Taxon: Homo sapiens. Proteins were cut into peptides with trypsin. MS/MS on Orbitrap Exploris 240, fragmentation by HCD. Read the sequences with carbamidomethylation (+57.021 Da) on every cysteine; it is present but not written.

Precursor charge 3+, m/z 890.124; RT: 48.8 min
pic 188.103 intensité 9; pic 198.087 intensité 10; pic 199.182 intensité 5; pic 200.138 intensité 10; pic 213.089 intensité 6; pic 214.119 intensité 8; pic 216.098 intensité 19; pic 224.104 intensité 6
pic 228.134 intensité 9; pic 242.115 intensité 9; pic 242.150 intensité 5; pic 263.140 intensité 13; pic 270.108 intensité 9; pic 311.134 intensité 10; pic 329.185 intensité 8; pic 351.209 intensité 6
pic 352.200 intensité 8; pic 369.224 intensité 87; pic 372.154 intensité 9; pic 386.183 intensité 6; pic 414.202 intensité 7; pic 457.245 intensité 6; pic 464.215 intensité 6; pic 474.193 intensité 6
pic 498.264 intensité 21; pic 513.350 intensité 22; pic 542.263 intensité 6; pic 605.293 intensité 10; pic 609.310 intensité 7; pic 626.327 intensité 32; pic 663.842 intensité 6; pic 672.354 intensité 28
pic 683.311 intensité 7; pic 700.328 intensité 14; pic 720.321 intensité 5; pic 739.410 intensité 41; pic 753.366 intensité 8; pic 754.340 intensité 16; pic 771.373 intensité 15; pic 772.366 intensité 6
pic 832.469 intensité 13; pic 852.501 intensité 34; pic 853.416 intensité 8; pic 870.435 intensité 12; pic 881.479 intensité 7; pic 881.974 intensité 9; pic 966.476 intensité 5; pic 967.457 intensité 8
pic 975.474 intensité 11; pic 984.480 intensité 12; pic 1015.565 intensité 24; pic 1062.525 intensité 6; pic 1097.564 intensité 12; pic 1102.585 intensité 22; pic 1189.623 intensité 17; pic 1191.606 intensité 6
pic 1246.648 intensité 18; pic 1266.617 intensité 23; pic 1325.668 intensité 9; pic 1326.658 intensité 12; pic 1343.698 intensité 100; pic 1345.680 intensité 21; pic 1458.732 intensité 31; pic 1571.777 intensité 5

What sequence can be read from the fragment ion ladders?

A neutral mass of 2667.350 Da follows from the precursor at m/z 890.124 with charge 3+.

y series, read from the C-terminus, starting from water plus a proton (19.018):
y(n) 369.224: +350.206 = a gap that this step does not resolve
y(n) 498.264: +129.040 = E
y(n) 626.327: +128.063 = Q
y(n) 739.410: +113.083 = L/I
y(n) 852.501: +113.091 = L/I
y(n) 1015.565: +163.064 = Y
y(n) 1102.585: +87.020 = S
y(n) 1189.623: +87.038 = S
y(n) 1246.648: +57.025 = G
y(n) 1343.698: +97.050 = P
y(n) 1458.732: +115.034 = D
Subtracting the last y ion from MH+: 1209.63 = a gap that this step does not resolve

b ladder as read from the N-terminus, with a proton (1.007) as the base:
b2 216.098: +215.091 = perhaps N + T, or Q + S (order unknown)
b3 329.185: +113.087 = L/I
b4 457.245: +128.060 = Q
b6 700.328: +243.083 = perhaps D + Q, or E + N, or G + W (order unknown)
b7 771.373: +71.045 = A
b8 870.435: +99.062 = V
b9 984.480: +114.045 = N
b10 1097.564: +113.084 = L/I
b12 1325.668: +228.104 = perhaps D + L/I, or E + V, or M + P, or N + N (order unknown)

Between the cleavages of b 1097.564 and y 1458.732, by the precursor mass: 113.07 = L/I

Partial sequence: {215.091}LQ{243.083}AVNLLDPGSSYLLQE{350.206}. L is written for L/I.

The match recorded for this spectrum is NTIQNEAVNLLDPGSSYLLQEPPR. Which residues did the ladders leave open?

215.091 = NT (calculated 215.091)
243.083 = NE (calculated 243.086)
350.206 = PPR (calculated 350.207)
The whole peptide comes to 2667.350 Da, against 2667.350 measured.

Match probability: 99%
What each peak is: 1343.70 -> y12 | 369.22 -> y3 | 739.41 -> y6 | 852.50 -> y7 | 626.33 -> y5 | 1458.73 -> y13 | 672.35 -> y12^2+ | 1015.57 -> y8 | 1102.59 -> y9 | 498.26 -> y4 | 216.10 -> b2 | 1246.65 -> y11 | 1189.62 -> y10 | 754.34 -> b7-NH3 | 771.37 -> b7 | 700.33 -> b6 | 870.44 -> b8 | 1097.56 -> b10 | 984.48 -> b9 | 1326.66 -> y12-NH3 | 200.14 -> NL-CO internal | 198.09 -> b2-H2O | 605.29 -> PGSSYL internal | 228.13 -> NL internal | 242.12 -> PGS internal | 188.10 -> a2 | 270.11 -> DPG internal | 1325.67 -> b12 | 372.15 -> QNE internal | 214.12 -> VN internal | 967.46 -> b9-NH3 | 329.19 -> b3 | 352.20 -> y3-NH3 | 753.37 -> b7-H2O | 853.42 -> b8-NH3 | 683.31 -> b6-NH3 | 414.20 -> NEAV internal | 609.31 -> y5-NH3 | 213.09 -> DP internal | 224.10 -> PGS-H2O internal | 457.25 -> b4 | 663.84 -> y12-NH3^2+ | 242.15 -> IQ internal | 966.48 -> b9-H2O